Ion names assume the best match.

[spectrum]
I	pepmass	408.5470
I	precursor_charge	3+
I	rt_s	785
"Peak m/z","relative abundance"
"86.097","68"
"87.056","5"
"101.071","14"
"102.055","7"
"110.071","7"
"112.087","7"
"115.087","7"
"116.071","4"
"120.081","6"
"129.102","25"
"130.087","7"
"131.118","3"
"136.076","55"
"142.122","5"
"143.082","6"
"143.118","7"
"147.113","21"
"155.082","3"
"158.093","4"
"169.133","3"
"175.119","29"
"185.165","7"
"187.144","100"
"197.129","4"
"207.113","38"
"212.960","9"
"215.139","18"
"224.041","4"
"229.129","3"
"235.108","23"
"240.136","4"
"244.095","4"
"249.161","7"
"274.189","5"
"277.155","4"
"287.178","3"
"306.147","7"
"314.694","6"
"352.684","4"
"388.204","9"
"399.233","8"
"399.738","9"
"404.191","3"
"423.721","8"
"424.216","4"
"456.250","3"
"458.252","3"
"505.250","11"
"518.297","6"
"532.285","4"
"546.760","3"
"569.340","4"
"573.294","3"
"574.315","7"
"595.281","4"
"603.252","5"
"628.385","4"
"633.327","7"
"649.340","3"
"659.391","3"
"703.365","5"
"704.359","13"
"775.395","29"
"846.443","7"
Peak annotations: y1+ (147.113); y4+ (518.297); y5+ (633.327); y6+ (704.359); y6++ (352.684); y7+ (775.395); y7++ (388.204); y8+ (846.443); y8++ (423.721); y9++ (505.250); b2+ (215.139); y1-H2O+ (129.102); y1-NH3+ (130.087); b2-H2O+ (197.129); b6-H2O+ (573.294); a2+ (187.144); internal AA-CO (115.087); internal AA (143.082); internal YA-CO (207.113); internal YA (235.108); internal IY-CO (249.161); internal IY (277.155); internal YAA (306.147); imm L/I (86.097); imm N (87.056); imm E (102.055); imm Y (136.076)
Candidate peptides:
* TIYAAADNKEK (firm, 99%)
Modifications: none
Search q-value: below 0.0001
Species: Bos taurus
Precursor neutral mass: 1222.619 Da

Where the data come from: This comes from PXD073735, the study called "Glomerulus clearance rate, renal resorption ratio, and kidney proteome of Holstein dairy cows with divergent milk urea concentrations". This sample is of Bos taurus origin. Sample details: strain: German Holstein; material: kidney cortex and medulla; medium: total mixed ration, 15% crude protein. Digested with trypsin. The measurements were made on Q Exactive HF.